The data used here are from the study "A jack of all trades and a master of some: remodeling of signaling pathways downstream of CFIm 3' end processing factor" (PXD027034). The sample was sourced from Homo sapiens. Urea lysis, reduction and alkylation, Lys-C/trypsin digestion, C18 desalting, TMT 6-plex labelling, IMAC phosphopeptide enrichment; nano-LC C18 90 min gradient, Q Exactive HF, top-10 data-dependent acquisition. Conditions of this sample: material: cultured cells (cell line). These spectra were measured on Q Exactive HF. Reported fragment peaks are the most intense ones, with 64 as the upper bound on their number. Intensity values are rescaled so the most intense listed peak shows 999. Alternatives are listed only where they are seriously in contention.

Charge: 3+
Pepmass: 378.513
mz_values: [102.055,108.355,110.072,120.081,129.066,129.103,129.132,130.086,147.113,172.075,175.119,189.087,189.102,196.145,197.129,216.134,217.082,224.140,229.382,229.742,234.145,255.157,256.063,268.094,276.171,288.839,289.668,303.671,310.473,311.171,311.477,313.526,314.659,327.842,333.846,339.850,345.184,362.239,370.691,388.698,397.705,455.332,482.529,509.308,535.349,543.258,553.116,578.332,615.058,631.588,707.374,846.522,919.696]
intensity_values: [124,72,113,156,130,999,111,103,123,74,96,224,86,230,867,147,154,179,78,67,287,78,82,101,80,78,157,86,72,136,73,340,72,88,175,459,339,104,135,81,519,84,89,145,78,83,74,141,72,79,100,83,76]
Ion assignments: 147.113 y1 +K | 234.145 y2 +S | 362.239 y3 +K | 509.308 y4 +F | 255.157 y4++ | 129.103 y1-H2O | 130.086 y1-NH3 | 216.134 y2-H2O | 578.332 y5-H3PO4 | 289.668 y5-H3PO4++ | 707.374 y6-H3PO4 | 397.705 y7-H3PO4++ | 224.140 b2-H2O | 311.171 b3-H2O | 102.055 immonium E | 120.081 immonium F
Potential peptides:
#1 QLSES(+79.97)FKSK (highly likely)
#2 QLS(+79.97)ESFKSK (less likely)
Modified residues: phosphorylation on S5; Monoisotopic mass: 1132.5166 Da; Matched intensity: 40%; Backbone bonds with an ion: 4 of 8; From protein: FACT complex subunit SSRP1 (SSRP1, Q08945); Order not shown by the fragments: Q1-S5